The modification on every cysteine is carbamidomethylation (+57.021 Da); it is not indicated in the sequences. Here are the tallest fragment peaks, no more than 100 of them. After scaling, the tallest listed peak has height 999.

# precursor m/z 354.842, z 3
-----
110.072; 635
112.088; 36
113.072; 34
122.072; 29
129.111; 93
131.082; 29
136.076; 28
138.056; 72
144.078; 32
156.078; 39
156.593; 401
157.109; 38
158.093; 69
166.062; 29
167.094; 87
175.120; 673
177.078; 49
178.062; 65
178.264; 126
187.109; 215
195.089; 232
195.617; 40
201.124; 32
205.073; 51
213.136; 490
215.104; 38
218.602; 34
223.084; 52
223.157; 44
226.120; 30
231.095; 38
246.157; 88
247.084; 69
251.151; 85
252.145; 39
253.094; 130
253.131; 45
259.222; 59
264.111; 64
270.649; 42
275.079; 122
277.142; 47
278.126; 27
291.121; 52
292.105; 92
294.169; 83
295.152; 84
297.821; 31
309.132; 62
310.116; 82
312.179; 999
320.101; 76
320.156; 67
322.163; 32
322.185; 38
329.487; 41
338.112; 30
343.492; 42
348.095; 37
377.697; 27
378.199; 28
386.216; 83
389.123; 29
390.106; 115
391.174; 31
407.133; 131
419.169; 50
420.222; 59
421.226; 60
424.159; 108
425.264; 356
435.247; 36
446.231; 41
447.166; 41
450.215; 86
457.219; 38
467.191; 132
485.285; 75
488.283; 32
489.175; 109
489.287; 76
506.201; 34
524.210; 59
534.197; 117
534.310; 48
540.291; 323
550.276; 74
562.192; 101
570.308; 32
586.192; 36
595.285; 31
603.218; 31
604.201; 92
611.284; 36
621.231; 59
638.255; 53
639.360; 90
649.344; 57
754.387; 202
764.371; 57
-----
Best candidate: NGHDVDLHR
Match confidence: high
Not ruled out: -
PTMs: none | Formula: C43H67N17O15 | Intensity explained: 64% | Cleavages seen: 7 of 8 | Species: Rhizobium etli | Measured neutral mass: 1061.504 Da | Stretches of unproven order: N1-G2
Assignments: 110.07 [imm(H)]; 112.09 [imm(R-NH3)]; 144.08 [a2]; 156.59 [y2²⁺]; 157.11 [y1-H2O]; 158.09 [y1-NH3]; 167.09 [internal GH-CO]; 175.12 [y1]; 187.11 [internal DV-CO]; 195.09 [internal GH]; 213.14 [y3²⁺]; 215.10 [internal DV]; 223.16 [internal LH-CO]; 251.15 [internal LH]; 253.09 [internal HD]; 270.65 [y4²⁺]; 291.12 [b3-H2O]; 292.11 [b3-NH3]; 294.17 [y2-H2O]; 295.15 [y2-NH3]; 297.82 [y7³⁺]; 309.13 [b3]; 310.12 [internal GHD]; 312.18 [y2]; 377.70 [y6²⁺]; 407.13 [b4-NH3]; 424.16 [b4]; 425.26 [y3]; 446.23 [y7²⁺]; 467.19 [internal HDVD]; 506.20 [b5-NH3]; 540.29 [y4]; 621.23 [b6-NH3]; 638.26 [b6]; 639.36 [y5]; 754.39 [y6]

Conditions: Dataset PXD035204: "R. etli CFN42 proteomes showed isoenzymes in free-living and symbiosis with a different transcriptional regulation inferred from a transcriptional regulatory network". Organism(s): Rhizobium etli CFN 42. The protease here was trypsin. The instrument was LTQ, and the fragmentation method was HCD.